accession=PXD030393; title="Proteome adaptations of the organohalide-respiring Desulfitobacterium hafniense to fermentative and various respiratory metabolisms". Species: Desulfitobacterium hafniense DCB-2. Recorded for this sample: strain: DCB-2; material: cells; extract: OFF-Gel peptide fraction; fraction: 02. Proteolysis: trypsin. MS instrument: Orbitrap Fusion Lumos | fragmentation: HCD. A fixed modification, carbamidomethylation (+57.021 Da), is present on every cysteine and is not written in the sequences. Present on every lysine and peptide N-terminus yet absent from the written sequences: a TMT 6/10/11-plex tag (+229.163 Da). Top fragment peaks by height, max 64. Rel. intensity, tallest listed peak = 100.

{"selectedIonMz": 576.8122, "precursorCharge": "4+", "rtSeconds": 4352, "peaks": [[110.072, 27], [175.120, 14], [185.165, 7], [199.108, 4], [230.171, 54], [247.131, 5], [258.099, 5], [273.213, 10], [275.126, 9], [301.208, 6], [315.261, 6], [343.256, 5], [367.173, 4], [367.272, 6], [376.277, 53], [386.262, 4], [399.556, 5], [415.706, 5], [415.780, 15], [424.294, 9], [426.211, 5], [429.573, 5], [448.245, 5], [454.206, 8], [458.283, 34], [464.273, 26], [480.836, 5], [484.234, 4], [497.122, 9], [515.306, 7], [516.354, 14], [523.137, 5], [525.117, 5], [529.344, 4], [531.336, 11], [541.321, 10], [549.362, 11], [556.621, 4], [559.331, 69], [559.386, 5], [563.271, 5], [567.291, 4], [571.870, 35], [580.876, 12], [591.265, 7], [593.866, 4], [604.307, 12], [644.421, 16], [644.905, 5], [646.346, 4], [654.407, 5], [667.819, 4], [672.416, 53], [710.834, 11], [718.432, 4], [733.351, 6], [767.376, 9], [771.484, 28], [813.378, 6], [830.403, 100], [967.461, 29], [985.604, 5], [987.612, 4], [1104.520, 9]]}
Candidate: IDTIVISTQHHPEATQER
Posterior probability: 99%
PTMs: only the fixed ones; Chemical formula: C96[13C]4H163N28[15N]O33; Calculated mass: 2303.2073 Da; Share of listed intensity explained: 63%; Backbone bonds with an ion: 12 of 17; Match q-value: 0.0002; Neutral mass: 2303.220 Da; Residues the ladder does not order: S7-Q9, A14-E17
Peak assignments: y7 830.403 | b3 559.331 | intact tag 230.171 | b4 672.416 | b2 458.283 | y8 967.461 | b5 771.484 | imm H 110.072 | a4 644.421 | y1 175.120 | y5 604.307 | a3 531.336 | y12++ 710.834 | b3-H2O 541.321 | int(HH) 275.126 | y9 1104.520 | y13++ 767.376 | int(STQH) 454.206 | y7-NH3 813.378 | a1 315.261 | y6 733.351 | int(HH-CO) 247.131 | b1 343.256 | b4-H2O 654.407 | y7++ 415.706 | y8++ 484.234 | int(TQH) 367.173